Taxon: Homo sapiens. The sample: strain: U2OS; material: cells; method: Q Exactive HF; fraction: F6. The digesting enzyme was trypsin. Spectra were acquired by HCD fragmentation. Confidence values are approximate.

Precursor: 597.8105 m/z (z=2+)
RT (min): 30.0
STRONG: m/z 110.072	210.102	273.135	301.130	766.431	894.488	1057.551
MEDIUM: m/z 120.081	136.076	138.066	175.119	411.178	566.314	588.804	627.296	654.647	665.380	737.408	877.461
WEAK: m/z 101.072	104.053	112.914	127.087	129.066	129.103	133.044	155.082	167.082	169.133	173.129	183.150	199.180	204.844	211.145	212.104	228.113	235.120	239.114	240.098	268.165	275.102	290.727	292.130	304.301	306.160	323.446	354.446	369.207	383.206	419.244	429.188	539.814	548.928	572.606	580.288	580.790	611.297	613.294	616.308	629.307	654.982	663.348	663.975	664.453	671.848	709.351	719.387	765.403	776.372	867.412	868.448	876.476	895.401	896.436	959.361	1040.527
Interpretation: HYQTVFLMR
ID confidence: 0.99
Alternatives: -
Calculated monoisotopic mass: 1193.6015 Da; Explained intensity: 78%; Bonds covered: 8 of 8; Source protein: KAT8 regulatory NSL complex subunit 1-like protein (KANSL1L, A0AUZ9); Position in protein: 76-84; Precursor neutral mass: 1193.606 Da; Order taken from the database: none
Labelled peaks: y1 175.119, y2 306.160, y3 419.244, y4 566.314, y5 665.380, y6 766.431, y7 894.488, y8 1057.551, b2 301.130, b3 429.188, b5 629.307, b6 776.372, y7-H2O 876.476, y7-NH3 877.461, y8-NH3 1040.527, b3-H2O 411.178, b5-H2O 611.297, a2 273.135, p-H2O++ 588.804, internal YQ 292.130, imm. Q 101.072, imm. M 104.053, imm. H 110.072, imm. F 120.081, imm. Y 136.076